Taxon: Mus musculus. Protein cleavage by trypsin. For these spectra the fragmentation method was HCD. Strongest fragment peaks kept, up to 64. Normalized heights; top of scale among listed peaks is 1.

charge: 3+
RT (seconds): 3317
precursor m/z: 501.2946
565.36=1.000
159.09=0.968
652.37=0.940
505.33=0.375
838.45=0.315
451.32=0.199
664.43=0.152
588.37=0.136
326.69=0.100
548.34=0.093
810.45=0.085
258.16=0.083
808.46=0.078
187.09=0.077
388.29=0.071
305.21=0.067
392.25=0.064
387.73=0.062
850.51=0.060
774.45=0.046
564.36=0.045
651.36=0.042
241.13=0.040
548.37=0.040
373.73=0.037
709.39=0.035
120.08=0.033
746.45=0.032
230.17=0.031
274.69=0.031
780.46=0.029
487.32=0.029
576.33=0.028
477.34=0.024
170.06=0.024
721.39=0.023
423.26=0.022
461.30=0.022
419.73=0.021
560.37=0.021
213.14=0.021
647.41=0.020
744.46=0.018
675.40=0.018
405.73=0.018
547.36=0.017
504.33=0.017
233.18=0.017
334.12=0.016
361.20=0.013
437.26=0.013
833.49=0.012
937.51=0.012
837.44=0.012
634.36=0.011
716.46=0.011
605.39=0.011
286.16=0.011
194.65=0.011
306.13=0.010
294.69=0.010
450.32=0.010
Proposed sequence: (+304.21)-SLM(+15.99)WVNK(+304.21) 0.99
Modified residues: a TMTpro tag on the N-terminus, oxidation on M3 and a TMTpro tag on K7 | Monoisotopic mass: 1500.8620 Da | Intensity explained: 81% | Bonds covered: 6 of 6 | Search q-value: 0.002 | Observed mass: 1500.862 Da
Peak identities:
159.09: imm W
258.16: internal WV-CO
286.16: internal WV
305.21: cleaved tag
306.13: internal M(+15.99)W-CO
334.12: internal M(+15.99)W
392.25: b1
451.32: y1
477.34: a2
487.32: b2-H2O
505.33: b2
547.36: y2-H2O
548.34: y2-NH3
565.36: y2
588.37: b3-CH4SO
634.36: b3-H2O
647.41: y3-NH3
652.37: b3
664.43: y3
774.45: b4-CH4SO
810.45: a4
833.49: y4-NH3
838.45: b4
850.51: y4
937.51: b5